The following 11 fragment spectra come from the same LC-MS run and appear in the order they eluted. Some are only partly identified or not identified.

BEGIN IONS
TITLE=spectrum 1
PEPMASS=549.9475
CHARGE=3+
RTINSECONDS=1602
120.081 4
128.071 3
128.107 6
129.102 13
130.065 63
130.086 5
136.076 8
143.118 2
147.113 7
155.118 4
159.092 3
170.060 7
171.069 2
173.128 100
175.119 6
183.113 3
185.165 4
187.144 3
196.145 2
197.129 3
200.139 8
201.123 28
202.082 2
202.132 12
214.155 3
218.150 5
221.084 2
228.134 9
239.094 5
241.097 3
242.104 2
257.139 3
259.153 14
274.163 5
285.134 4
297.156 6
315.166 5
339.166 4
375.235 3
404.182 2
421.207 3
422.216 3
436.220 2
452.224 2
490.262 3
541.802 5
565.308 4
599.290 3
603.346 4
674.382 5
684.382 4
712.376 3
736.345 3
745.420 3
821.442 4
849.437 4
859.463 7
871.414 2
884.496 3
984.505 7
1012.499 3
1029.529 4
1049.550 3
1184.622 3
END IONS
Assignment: TVINSIHFHYW(diox)AK [0.90]
Formula: C78H110N20O20
Ions assigned: immonium F at 120.08 | y_1-H2O at 129.10 | y_1-NH3 at 130.09 | immonium Y at 136.08 | y_1 at 147.11 | immonium W at 159.09 | a_2 at 173.13 | b_2-H2O at 183.11 | y_2-H2O at 200.14 | b_2 at 201.12 | y_2 at 218.15 | internal-INS-H2O at 297.16 | internal-INS at 315.17 | y_3 at 436.22 | internal-NSIH at 452.22 | y_5 at 736.35 | b_9 at 1049.55

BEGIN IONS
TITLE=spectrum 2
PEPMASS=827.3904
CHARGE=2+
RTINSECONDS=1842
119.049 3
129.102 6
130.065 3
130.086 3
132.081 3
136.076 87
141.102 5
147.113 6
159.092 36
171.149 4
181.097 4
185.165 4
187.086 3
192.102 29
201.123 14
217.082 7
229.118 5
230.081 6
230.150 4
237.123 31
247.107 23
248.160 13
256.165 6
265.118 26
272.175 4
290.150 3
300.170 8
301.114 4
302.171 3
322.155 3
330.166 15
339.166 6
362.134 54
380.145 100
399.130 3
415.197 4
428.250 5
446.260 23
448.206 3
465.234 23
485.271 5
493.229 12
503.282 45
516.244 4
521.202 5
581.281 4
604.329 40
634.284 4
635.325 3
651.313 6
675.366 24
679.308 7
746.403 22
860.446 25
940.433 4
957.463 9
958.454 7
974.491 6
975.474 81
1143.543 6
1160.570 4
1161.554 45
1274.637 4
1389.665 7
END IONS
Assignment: YTDLWN(deam)NAATGPTTK [0.98]
Formula: C73H108N18O26
Ions assigned: y_1-H2O at 129.10 | y_1-NH3 at 130.09 | immonium Y at 136.08 | y_1 at 147.11 | immonium W at 159.09 | internal-DL-CO at 201.12 | internal-TD at 217.08 | internal-DL at 229.12 | y_2-H2O at 230.15 | a_2 at 237.12 | b_2-H2O at 247.11 | y_2 at 248.16 | b_2 at 265.12 | internal-LW-CO at 272.18 | internal-LW at 300.17 | internal-N(deam)NA at 301.11 | internal-TDL at 330.17 | b_3-H2O at 362.13 | b_3 at 380.15 | internal-DLW at 415.20 | y_4-H2O at 428.25 | y_4 at 446.26 | a_4 at 465.23 | y_5-H2O at 485.27 | b_4 at 493.23 | y_5 at 503.28 | internal-TDLW at 516.24 | y_11++ at 581.28 | y_6 at 604.33 | a_5 at 651.31 | y_7 at 675.37 | b_5 at 679.31 | y_8 at 746.40 | y_9 at 860.45 | y_10-H2O at 957.46 | y_10-NH3 at 958.45 | y_10 at 975.47 | y_11-H2O at 1143.54 | y_11 at 1161.55 | y_12 at 1274.64 | y_13 at 1389.67

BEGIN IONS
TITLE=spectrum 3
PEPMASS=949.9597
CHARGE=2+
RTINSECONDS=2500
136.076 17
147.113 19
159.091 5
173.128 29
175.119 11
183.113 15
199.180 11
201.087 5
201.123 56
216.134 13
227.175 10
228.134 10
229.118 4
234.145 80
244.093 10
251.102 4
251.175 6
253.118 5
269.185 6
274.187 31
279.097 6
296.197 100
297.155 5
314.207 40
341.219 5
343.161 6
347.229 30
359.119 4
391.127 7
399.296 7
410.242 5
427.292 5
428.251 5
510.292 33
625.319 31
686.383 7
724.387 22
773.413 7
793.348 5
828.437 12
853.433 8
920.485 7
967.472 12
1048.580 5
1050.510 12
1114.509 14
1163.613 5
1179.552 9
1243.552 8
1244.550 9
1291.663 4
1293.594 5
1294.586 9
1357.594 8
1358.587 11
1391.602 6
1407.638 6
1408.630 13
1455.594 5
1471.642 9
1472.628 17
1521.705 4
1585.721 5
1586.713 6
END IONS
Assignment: ISILN(deam)NEM(ox)NEVDYISK [0.65]; ISILNN(deam)EM(ox)NEVDYISK [0.35]
The peaks do not settle the modification site.
Ions assigned (top candidate): immonium Y at 136.08 | y_1 at 147.11 | a_2 at 173.13 | b_2-H2O at 183.11 | internal-IL-CO at 199.18 | b_2 at 201.12 | y_2-H2O at 216.13 | internal-IL at 227.18 | internal-LN(deam) at 229.12 | y_2 at 234.15 | internal-NE at 244.09 | internal-DY-CO at 251.10 | internal-DY at 279.10 | b_3-H2O at 296.20 | b_3 at 314.21 | internal-LN(deam)N at 343.16 | y_3 at 347.23 | internal-N(deam)NE at 359.12 | internal-NEM(ox) at 391.13 | a_4 at 399.30 | b_4 at 427.29 | y_4 at 510.29 | y_5 at 625.32 | y_6 at 724.39 | y_7 at 853.43 | y_8 at 967.47 | y_9-CH4SO at 1050.51 | y_9 at 1114.51 | y_10-CH4SO at 1179.55 | y_10 at 1243.55 | y_10 13C at 1244.55 | y_11-CH4SO at 1293.59 | y_11 at 1357.59 | y_11 13C at 1358.59 | y_12-CH4SO at 1408.63 | y_12-NH3 at 1455.59 | y_12 at 1472.63 | y_13-CH4SO at 1521.71

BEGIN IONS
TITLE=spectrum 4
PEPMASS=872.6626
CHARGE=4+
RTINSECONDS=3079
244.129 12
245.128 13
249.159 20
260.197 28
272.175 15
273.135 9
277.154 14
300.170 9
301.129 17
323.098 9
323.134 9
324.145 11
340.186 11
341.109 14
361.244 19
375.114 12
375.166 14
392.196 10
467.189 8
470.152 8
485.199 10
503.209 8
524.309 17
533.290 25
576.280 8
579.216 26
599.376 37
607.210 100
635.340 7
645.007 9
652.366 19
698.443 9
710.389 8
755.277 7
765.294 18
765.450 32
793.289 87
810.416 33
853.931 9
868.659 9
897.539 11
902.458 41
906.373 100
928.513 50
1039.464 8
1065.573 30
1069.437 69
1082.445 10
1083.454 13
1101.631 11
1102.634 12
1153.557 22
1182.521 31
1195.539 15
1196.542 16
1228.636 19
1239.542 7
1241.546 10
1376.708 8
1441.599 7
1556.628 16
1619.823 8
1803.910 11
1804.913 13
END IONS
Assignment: EN(-nh3)NEHWIYIGSDDKPSPFFYHYIQYTLK [0.35]; ENN(-nh3)EHWIYIGSDDKPSPFFYHYIQYTLK [0.35]
The peaks do not settle the modification site.
Ions assigned (top candidate): internal-DK at 244.13 | internal-PF at 245.13 | internal-IY-CO at 249.16 | y_2 at 260.20 | internal-WI-CO at 272.18 | internal-YH-CO at 273.14 | internal-IY at 277.15 | internal-WI at 300.17 | internal-YH at 301.13 | b_3-H2O at 323.10 | internal-HW at 324.15 | b_3 at 341.11 | y_3 at 361.24 | internal-GSDD at 375.11 | internal-PFF at 392.20 | b_4 at 470.15 | y_4 at 524.31 | y_8++ at 533.29 | internal-PSPFF at 576.28 | a_5 at 579.22 | b_5 at 607.21 | y_5-NH3 at 635.34 | y_5 at 652.37 | a_6 at 765.29 | y_6 at 765.45 | b_6 at 793.29 | y_12++ at 810.42 | y_13++ at 853.93 | y_14++ at 902.46 | b_7 at 906.37 | y_7 at 928.51 | y_8 at 1065.57 | b_8 at 1069.44 | y_19++ at 1153.56 | b_9 at 1182.52 | y_9 at 1228.64 | b_10 at 1239.54 | b_12 at 1441.60 | b_13 at 1556.63 | y_12 at 1619.82 | y_14 at 1803.91 | y_14 13C at 1804.91

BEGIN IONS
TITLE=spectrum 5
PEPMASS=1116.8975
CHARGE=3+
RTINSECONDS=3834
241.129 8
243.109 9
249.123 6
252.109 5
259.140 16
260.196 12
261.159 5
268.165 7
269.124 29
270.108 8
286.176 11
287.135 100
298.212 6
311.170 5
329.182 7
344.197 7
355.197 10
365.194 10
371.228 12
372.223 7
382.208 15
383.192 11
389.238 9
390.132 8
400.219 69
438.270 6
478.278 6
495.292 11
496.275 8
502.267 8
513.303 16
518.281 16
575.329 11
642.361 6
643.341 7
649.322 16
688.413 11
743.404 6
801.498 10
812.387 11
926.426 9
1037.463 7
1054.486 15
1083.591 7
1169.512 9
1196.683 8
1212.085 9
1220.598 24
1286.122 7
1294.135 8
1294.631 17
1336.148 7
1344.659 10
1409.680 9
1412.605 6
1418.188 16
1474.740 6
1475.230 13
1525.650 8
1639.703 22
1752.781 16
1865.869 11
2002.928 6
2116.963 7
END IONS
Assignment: NTALLFTFPLINHLINNNQDQNYMEEIK via the M+1 peak [0.99]
Formula: C150H231N39O46S
Ions assigned: internal-NQ at 243.11 | internal-FT at 249.12 | internal-NH at 252.11 | a_3 at 259.14 | y_2 at 260.20 | internal-LF at 261.16 | internal-TAL-H2O at 268.17 | b_3-H2O at 269.12 | b_3-NH3 at 270.11 | internal-TAL at 286.18 | b_3 at 287.14 | internal-ALL at 298.21 | internal-INH at 365.19 | y_3-H2O at 371.23 | a_4 at 372.22 | b_4-H2O at 382.21 | b_4-NH3 at 383.19 | y_3 at 389.24 | internal-MEE at 390.13 | b_4 at 400.22 | internal-PLIN at 438.27 | internal-LINH at 478.28 | b_5-H2O at 495.29 | b_5-NH3 at 496.28 | b_5 at 513.30 | y_4 at 518.28 | internal-PLINH at 575.33 | b_6-H2O at 642.36 | b_6-NH3 at 643.34 | y_5 at 649.32 | internal-PLINHL at 688.41 | b_7-H2O at 743.40 | y_6 at 812.39 | y_7 at 926.43 | y_8-NH3 at 1037.46 | y_8 at 1054.49 | y_9 at 1169.51 | y_20-NH3++ at 1212.09 | y_20++ at 1220.60 | y_21++ at 1294.14 | y_21++ 13C at 1294.63 | y_22-NH3++ at 1336.15 | y_22++ at 1344.66 | y_23-NH3++ at 1409.68 | y_23++ at 1418.19 | y_24++ at 1474.74 | y_24++ 13C at 1475.23 | y_12 at 1525.65 | y_13 at 1639.70 | y_14 at 1752.78 | y_15 at 1865.87 | y_16 at 2002.93 | y_17 at 2116.96

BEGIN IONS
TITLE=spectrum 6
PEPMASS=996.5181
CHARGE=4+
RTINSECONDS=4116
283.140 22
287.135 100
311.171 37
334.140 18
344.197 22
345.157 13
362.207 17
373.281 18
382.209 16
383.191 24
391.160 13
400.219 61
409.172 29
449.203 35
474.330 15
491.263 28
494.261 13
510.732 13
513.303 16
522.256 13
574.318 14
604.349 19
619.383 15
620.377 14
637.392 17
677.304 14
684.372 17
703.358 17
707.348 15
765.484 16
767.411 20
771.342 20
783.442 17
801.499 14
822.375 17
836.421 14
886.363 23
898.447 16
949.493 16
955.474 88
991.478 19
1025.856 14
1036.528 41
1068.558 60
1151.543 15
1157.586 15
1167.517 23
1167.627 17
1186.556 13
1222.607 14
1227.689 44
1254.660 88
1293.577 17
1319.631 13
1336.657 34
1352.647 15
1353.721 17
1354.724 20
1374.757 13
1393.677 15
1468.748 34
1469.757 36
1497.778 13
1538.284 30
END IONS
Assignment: NTALLFTFPLINHLINNNQDQNYM(ox)EEIKYTLLK via the M+1 peak [0.60]; NTALLFTFPLINHLINNN(deam)QDQNYM(ox)EEIKYTLLK [0.05]
Ions assigned (top candidate): b_3 at 287.14 | internal-LFT-H2O at 344.20 | internal-LFT at 362.21 | y_3 at 373.28 | b_4-H2O at 382.21 | b_4-NH3 at 383.19 | b_4 at 400.22 | y_4 at 474.33 | b_5 at 513.30 | y_5-H2O at 619.38 | y_5 at 637.39 | y_6 at 765.48 | y_13-NH3++ at 836.42 | y_23+++ at 955.47

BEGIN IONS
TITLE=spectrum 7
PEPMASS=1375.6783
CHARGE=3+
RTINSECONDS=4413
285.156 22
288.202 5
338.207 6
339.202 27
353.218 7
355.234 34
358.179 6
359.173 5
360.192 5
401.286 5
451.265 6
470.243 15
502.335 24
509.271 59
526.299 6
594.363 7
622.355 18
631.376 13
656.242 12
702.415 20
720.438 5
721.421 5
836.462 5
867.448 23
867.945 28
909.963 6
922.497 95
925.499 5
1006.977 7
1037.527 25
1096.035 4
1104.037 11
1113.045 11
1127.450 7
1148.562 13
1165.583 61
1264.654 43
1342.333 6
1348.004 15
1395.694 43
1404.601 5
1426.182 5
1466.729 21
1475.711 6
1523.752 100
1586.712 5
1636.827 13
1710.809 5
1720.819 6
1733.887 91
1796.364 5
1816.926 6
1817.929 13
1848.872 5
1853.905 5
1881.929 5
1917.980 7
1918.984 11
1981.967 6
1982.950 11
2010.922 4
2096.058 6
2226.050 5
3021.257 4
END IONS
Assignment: QLINGLVDAWVHTC(cam)EQYLTM(ox)PIGAMVQDGYAETLLR via the M+3 peak [0.80]
Ions assigned: internal-ING at 285.16 | y_2 at 288.20 | b_3-NH3 at 338.21 | internal-PIGA at 339.20 | b_3 at 355.23 | internal-M(ox)PI at 358.18 | internal-MVQ at 359.17 | y_3 at 401.29 | b_4-H2O at 451.27 | internal-PIGAM at 470.24 | y_4 at 502.34 | b_5-NH3 at 509.27 | b_5 at 526.30 | b_6-NH3 at 622.36 | y_5 at 631.38 | y_6 at 702.42 | b_7-H2O at 720.44 | b_7-NH3 at 721.42 | y_16++ at 867.45 | y_16++ 13C at 867.95 | y_8 at 922.50 | y_9 at 1037.53 | b_19-NH3++ at 1113.05 | y_10-NH3 at 1148.56 | y_10 at 1165.58 | y_11 at 1264.65 | y_12 at 1395.69 | y_13 at 1466.73 | y_14 at 1523.75 | y_15 at 1636.83 | b_30++ at 1710.81 | y_16 at 1733.89 | y_17-CH4SO at 1816.93 | y_17-CH4SO 13C at 1817.93 | y_18-CH4SO at 1917.98 | y_18-CH4SO 13C at 1918.98 | y_18 at 1981.97 | b_17-NH3 at 2010.92

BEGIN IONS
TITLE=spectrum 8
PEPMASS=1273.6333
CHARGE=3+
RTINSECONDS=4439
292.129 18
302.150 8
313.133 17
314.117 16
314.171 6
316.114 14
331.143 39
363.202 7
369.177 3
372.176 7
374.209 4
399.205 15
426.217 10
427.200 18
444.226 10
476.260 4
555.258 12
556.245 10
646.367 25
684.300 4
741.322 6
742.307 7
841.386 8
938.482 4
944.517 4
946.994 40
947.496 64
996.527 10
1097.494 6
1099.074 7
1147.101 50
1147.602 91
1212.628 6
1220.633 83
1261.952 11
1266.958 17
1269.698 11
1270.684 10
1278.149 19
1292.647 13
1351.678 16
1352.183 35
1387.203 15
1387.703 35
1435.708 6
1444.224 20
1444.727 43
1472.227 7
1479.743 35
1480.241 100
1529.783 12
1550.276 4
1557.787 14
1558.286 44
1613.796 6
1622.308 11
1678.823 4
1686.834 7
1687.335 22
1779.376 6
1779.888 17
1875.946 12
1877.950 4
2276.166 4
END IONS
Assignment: QMALEEGVANAFDFPGFVPAYIRPLFC(cam)EGIGPFR via the M+3 peak [0.90]
Formula: C178H259N43O47S2
Ions assigned: internal-FPG at 302.15 | b_3-H2O at 313.13 | b_3-NH3 at 314.12 | internal-ALE at 314.17 | internal-EEG at 316.11 | b_3 at 331.14 | internal-LEE at 372.18 | b_4-H2O at 426.22 | b_4-NH3 at 427.20 | b_4 at 444.23 | y_4 at 476.26 | b_5-H2O at 555.26 | b_5-NH3 at 556.25 | y_6 at 646.37 | b_6-H2O at 684.30 | b_7-H2O at 741.32 | b_7-NH3 at 742.31 | y_16-NH3++ at 938.48 | y_16++ at 946.99 | y_16++ 13C at 947.50 | y_17++ at 996.53 | b_11-NH3 at 1097.49 | y_20++ at 1147.10 | y_20++ 13C at 1147.60 | y_21++ at 1220.63 | parent-NH3+++ at 1266.96 | y_22++ at 1278.15 | y_11 at 1292.65 | y_23++ at 1351.68 | y_23++ 13C at 1352.18 | y_24++ at 1387.20 | y_24++ 13C at 1387.70 | y_25-NH3++ at 1435.71 | y_25++ at 1444.22 | y_25++ 13C at 1444.73 | y_26++ at 1479.74 | y_26++ 13C at 1480.24 | y_28++ at 1557.79 | y_28++ 13C at 1558.29 | y_29-NH3++ at 1613.80 | y_29++ at 1622.31 | y_30++ at 1686.83 | y_30++ 13C at 1687.34 | y_16-NH3 at 1875.95 | y_20-NH3 at 2276.17

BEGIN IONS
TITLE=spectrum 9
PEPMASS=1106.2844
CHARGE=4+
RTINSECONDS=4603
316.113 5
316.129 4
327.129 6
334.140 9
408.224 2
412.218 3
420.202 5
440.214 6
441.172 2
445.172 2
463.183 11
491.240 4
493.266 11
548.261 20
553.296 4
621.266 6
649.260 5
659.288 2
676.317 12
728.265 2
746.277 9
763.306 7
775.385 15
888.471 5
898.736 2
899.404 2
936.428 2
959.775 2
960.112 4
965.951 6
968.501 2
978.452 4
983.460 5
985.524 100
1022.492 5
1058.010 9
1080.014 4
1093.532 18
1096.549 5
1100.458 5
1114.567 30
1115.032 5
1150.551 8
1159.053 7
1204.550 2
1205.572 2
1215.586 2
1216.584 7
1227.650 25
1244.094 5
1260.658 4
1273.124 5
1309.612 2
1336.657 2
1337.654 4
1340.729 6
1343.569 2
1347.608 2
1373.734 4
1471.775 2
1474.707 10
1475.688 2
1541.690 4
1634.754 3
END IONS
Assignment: FGEEWNPN(deam)DIISLETMLAEHHNDIAAMILEPIVQGAGGMR via the M+2 peak [0.55]; FGEEWNPNDIISLETMLAEHHNDIAAMILEPIVQGAGGMR via the M+3 peak [0.15]; FGEEWNPNDIISLETMLAEHHN(deam)DIAAMILEPIVQGAGGMR via the M+2 peak [0.15]
Either deamidation, or the instrument picked a heavier isotope.
Ions assigned (top candidate): internal-GEE at 316.11 | b_3-H2O at 316.13 | internal-NPN(deam) at 327.13 | b_3 at 334.14 | y_4 at 420.20 | b_4-H2O at 445.17 | b_4 at 463.18 | y_5 at 491.24 | y_10++ at 493.27 | y_6 at 548.26 | a_5 at 621.27 | b_5 at 649.26 | y_7-NH3 at 659.29 | y_7 at 676.32 | b_6-NH3 at 746.28 | b_6 at 763.31 | y_8 at 775.39 | y_9 at 888.47 | b_23+++ at 898.74 | b_24+++ at 936.43 | b_25+++ at 960.11 | y_10-NH3 at 968.50 | y_10 at 985.52 | y_37++++ at 1022.49 | y_11-H2O at 1096.55 | y_11 at 1114.57 | y_12 at 1227.65 | y_25++ at 1337.65 | y_13 at 1340.73 | y_14 at 1471.78

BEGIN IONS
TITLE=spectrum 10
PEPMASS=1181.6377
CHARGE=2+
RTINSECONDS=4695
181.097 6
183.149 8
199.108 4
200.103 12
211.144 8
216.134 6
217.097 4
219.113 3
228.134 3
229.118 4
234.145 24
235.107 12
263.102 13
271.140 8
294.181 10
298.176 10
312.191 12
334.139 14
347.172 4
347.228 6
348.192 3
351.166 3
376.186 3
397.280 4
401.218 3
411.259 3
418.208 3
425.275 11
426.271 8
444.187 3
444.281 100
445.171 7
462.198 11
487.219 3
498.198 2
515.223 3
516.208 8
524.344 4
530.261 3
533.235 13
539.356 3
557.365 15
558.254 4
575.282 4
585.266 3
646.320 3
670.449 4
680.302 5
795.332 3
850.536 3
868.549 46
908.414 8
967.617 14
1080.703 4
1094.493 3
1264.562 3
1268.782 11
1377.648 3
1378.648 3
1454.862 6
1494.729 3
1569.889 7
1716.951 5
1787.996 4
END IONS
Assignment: IN(deam)FAQAFDWSTIVPTLLPLSK [0.95]
Formula: C113H172N24O31
Ions assigned: internal-PT-H2O at 181.10 | internal-LP-CO at 183.15 | internal-PT at 199.11 | internal-AQ at 200.10 | internal-LP at 211.14 | y_2-H2O at 216.13 | internal-FA at 219.11 | b_2 at 229.12 | y_2 at 234.15 | internal-N(deam)F-CO at 235.11 | internal-N(deam)F at 263.10 | internal-AQA at 271.14 | internal-PTL-H2O at 294.18 | internal-VPT at 298.18 | internal-PTL at 312.19 | internal-N(deam)FA at 334.14 | internal-FAQ at 347.17 | y_3 at 347.23 | a_3 at 348.19 | b_3 at 376.19 | internal-TIVP at 411.26 | internal-FAQA at 418.21 | internal-PTLL at 425.28 | y_4-H2O at 426.27 | y_4 at 444.28 | internal-N(deam)FAQ at 462.20 | y_5-H2O at 539.36 | y_5 at 557.37 | b_5-NH3 at 558.25 | b_5 at 575.28 | b_6 at 646.32 | y_6 at 670.45 | y_8-H2O at 850.54 | y_8 at 868.55 | b_8 at 908.41 | y_9 at 967.62 | y_10 at 1080.70 | b_9 at 1094.49 | b_11-H2O at 1264.56 | y_12 at 1268.78 | b_12-H2O at 1377.65 | b_12-H2O 13C at 1378.65 | y_13 at 1454.86 | b_13 at 1494.73 | y_14 at 1569.89 | y_15 at 1716.95 | y_16 at 1788.00

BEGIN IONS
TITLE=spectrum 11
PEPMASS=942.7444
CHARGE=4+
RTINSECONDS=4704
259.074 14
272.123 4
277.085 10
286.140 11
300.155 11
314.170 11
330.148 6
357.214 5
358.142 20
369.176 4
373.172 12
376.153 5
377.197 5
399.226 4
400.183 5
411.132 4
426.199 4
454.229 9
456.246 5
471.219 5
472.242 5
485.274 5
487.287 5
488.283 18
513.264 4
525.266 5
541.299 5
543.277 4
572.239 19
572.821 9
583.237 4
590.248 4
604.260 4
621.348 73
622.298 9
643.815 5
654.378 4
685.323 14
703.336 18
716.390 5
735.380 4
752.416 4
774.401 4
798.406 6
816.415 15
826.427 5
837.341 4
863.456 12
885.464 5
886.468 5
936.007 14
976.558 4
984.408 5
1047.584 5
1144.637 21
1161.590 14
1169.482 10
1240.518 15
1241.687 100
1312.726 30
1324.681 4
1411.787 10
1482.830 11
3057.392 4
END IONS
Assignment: EM(ox)VVDLLN(deam)GLNAELEGVTGVDVAVAPPALFIDLAER via the M+1 peak [0.70]; EM(ox)VVDLLNGLN(deam)AELEGVTGVDVAVAPPALFIDLAER via the M+1 peak [0.15]
Ions assigned (top candidate): b_2-H2O at 259.07 | internal-GVD at 272.12 | b_2 at 277.09 | internal-LN(deam)G at 286.14 | internal-LEG at 300.16 | internal-VVD at 314.17 | internal-VTGV at 357.21 | b_3-H2O at 358.14 | internal-TGVD at 373.17 | b_3 at 376.15 | internal-LLN(deam)G at 399.23 | internal-N(deam)GLN at 400.18 | y_4 at 488.28 | b_5-H2O at 572.24 | y_10++ at 572.82 | b_5 at 590.25 | y_11++ at 621.35 | b_6-H2O at 685.32 | b_6 at 703.34 | y_6 at 716.39 | b_7-CH4SO at 752.42 | b_7-H2O at 798.41 | b_7 at 816.42 | y_7 at 863.46 | y_9 at 1047.58 | y_10 at 1144.64 | y_11 at 1241.69 | y_12 at 1312.73 | y_13 at 1411.79 | y_14 at 1482.83

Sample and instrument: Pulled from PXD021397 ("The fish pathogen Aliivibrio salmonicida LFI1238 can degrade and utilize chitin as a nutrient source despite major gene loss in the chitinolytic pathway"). Derived from Aliivibrio salmonicida LFI1238. Sample conditions: strain: LFI1238; medium: minimal medium with 1% beta-chitin as sole carbon source; time: mid-exponential phase. Cleaved with trypsin. For these measurements the instrument was Q Exactive and fragmentation was done by HCD.